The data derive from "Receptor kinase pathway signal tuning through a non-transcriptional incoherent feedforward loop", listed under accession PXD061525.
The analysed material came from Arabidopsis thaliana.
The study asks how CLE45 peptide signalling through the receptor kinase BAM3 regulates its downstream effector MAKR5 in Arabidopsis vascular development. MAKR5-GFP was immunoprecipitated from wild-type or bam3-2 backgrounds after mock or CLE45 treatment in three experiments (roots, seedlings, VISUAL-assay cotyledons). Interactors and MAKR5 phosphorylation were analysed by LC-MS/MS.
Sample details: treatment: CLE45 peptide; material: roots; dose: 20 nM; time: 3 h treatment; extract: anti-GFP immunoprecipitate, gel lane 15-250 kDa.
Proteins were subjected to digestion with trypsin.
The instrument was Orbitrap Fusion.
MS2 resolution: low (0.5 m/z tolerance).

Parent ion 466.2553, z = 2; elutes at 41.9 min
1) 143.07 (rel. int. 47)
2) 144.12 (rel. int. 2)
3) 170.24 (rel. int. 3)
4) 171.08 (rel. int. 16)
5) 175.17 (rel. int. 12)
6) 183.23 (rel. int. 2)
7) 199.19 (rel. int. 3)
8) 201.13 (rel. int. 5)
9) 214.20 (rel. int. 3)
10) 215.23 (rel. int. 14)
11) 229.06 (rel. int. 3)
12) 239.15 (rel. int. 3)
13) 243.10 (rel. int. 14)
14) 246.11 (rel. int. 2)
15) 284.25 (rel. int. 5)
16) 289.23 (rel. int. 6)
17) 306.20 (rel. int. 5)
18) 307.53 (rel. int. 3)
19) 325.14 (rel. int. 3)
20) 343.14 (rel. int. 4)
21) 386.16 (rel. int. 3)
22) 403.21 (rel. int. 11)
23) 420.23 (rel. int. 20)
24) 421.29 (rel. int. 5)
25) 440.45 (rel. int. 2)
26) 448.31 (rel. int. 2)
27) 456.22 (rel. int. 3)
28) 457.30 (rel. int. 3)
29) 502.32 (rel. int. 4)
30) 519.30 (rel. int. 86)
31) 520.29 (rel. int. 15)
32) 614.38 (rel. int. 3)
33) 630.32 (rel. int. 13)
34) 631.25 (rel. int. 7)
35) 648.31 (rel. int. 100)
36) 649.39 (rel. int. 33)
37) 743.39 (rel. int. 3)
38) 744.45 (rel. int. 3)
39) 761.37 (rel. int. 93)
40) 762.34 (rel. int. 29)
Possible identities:
  GLLEVNMR | 99%
Mods: none; Formula: C39H70N12O12S; Explained intensity: 85%; Cleavages seen: 6 of 7; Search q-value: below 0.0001; Precursor neutral mass: 930.496 Da
Peak identities:
1) 143.07 (rel. int. 47) a2
2) 144.12 (rel. int. 2) ?
3) 170.24 (rel. int. 3) ?
4) 171.08 (rel. int. 16) b2
5) 175.17 (rel. int. 12) y1
6) 183.23 (rel. int. 2) ?
7) 199.19 (rel. int. 3) ?
8) 201.13 (rel. int. 5) ?
9) 214.20 (rel. int. 3) ?
10) 215.23 (rel. int. 14) ?
11) 229.06 (rel. int. 3) ?
12) 239.15 (rel. int. 3) ?
13) 243.10 (rel. int. 14) ?
14) 246.11 (rel. int. 2) ?
15) 284.25 (rel. int. 5) b3
16) 289.23 (rel. int. 6) y2-17
17) 306.20 (rel. int. 5) y2
18) 307.53 (rel. int. 3) ?
19) 325.14 (rel. int. 3) ?
20) 343.14 (rel. int. 4) ?
21) 386.16 (rel. int. 3) ?
22) 403.21 (rel. int. 11) y3-17
23) 420.23 (rel. int. 20) y3
24) 421.29 (rel. int. 5) y3 iso1
25) 440.45 (rel. int. 2) ?
26) 448.31 (rel. int. 2) ?
27) 456.22 (rel. int. 3) ?
28) 457.30 (rel. int. 3) precursor-18^2
29) 502.32 (rel. int. 4) y4-17
30) 519.30 (rel. int. 86) y4
31) 520.29 (rel. int. 15) y4 iso1
32) 614.38 (rel. int. 3) ?
33) 630.32 (rel. int. 13) y5-18
34) 631.25 (rel. int. 7) ?
35) 648.31 (rel. int. 100) y5
36) 649.39 (rel. int. 33) y5 iso1
37) 743.39 (rel. int. 3) y6-18
38) 744.45 (rel. int. 3) ?
39) 761.37 (rel. int. 93) y6
40) 762.34 (rel. int. 29) y6 iso1